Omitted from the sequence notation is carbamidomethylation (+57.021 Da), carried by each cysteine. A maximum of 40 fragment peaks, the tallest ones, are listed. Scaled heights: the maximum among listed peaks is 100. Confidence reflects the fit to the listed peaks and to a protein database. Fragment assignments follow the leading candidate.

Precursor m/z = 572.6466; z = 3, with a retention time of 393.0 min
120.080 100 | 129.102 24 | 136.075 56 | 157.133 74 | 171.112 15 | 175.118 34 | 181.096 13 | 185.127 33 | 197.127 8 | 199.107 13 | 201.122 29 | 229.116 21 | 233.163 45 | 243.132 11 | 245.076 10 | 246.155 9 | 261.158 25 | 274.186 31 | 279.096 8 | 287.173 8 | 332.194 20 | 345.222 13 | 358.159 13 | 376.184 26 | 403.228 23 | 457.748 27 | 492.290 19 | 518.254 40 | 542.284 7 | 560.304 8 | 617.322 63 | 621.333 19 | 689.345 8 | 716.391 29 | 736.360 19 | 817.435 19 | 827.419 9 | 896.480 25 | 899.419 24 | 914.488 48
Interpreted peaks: 175.118 -> y1 +R; 274.186 -> y2 +V; 403.228 -> y3 +E; 518.254 -> y4 +D; 617.322 -> y5 +V; 716.391 -> y6 +V; 817.435 -> y7 +T; 914.488 -> y8 +P; 457.748 -> y8²⁺; 185.127 -> b2 +AL; 332.194 -> b3 +F; 560.304 -> b5 +ID; 896.480 -> y8-H2O; 157.133 -> a2; 171.112 -> int PT-CO; 181.096 -> int PT-H2O; 199.107 -> int PT; 201.122 -> int TV; 229.116 -> int ID; 233.163 -> int LF-CO; 243.132 -> int LE; 245.076 -> int DE; 261.158 -> int LF; 358.159 -> int DLE; 376.184 -> int FID; 120.080 -> imm(F)
Best hit: ALFIDLEPTVVDEVR
Posterior probability: 99%
Mods: none
Chemical formula: C78H126N18O25
Theoretical neutral mass: 1714.9142 Da
Protein match: Tubulin alpha chain (TRIADDRAFT_54914, B3RTC5)
Position in protein: 85-99
Precursor neutral mass: 1714.918 Da
Residues whose order the peaks leave open: A1-L2, I4-D5, L6-E7

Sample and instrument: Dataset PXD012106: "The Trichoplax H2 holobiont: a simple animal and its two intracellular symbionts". Biological source: Trichoplax sp. H2. The sample: material: whole animals. Protein cleavage by trypsin. Instrument = Q Exactive; fragmentation = HCD.